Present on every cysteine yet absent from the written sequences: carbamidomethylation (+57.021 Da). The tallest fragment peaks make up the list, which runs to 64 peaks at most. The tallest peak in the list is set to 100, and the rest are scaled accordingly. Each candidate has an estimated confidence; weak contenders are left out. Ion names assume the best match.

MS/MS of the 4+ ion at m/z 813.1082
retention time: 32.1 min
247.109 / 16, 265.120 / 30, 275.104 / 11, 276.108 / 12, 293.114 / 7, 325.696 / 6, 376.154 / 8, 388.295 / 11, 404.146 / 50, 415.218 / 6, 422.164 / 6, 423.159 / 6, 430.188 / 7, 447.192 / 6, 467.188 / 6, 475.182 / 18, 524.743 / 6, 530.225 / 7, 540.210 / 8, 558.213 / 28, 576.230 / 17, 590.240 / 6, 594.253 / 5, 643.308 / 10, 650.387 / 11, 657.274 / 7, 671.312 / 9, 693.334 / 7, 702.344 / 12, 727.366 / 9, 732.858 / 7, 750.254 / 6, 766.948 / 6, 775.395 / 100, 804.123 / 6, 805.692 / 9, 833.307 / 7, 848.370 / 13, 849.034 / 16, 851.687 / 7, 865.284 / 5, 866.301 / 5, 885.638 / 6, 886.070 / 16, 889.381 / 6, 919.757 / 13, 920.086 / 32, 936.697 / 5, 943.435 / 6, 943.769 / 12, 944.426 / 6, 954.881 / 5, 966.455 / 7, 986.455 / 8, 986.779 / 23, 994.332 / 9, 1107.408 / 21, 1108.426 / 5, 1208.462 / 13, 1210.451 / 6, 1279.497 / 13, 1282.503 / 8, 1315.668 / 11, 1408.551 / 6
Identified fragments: 388.30 -> y3 | 650.39 -> y5 | 325.70 -> y5^2 | 1315.67 -> y11 | 775.40 -> y13^2 | 848.37 -> y21^3 | 886.07 -> y22^3 | 919.76 -> y23^3 | 943.44 -> y24^3 | 986.46 -> y25^3 | 293.11 -> b2 | 422.16 -> b3 | 275.10 -> b2-18 | 404.15 -> b3-18 | 475.18 -> b4-18 | 576.23 -> b5-18 | 265.12 -> a2 | 415.22 -> int. EATL | 920.09 -> y23^3+i | 943.77 -> y24^3+i
Peptide candidates: {"EYEATLEDCCAKDDPHACYATVFDKLK": 0.90}
Formula: C139H209N35O49S3
Calculated mass: 3248.4101 Da
Intensity explained: 50%
From protein: Albumin (ALB, A0AC11AW34)
Protein positions: 375-401
Measured neutral mass: 3248.404 Da
Stretches of unproven order: E1-Y2, E7-D14, P15-H16, A17-V22, F23-D24, K25-K27

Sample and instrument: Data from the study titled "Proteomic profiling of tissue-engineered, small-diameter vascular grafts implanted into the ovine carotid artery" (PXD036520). The sample comes from Ovis aries. Proteomic profiling of biodegradable small-diameter tissue-engineered vascular grafts explanted from the sheep carotid artery after long-term implantation, to find molecular signatures of graft remodelling or failure. Grafts are compared with intact contralateral carotid arteries from the same animals. For digestion, trypsin was used. The spectra were recorded on timsTOF Pro.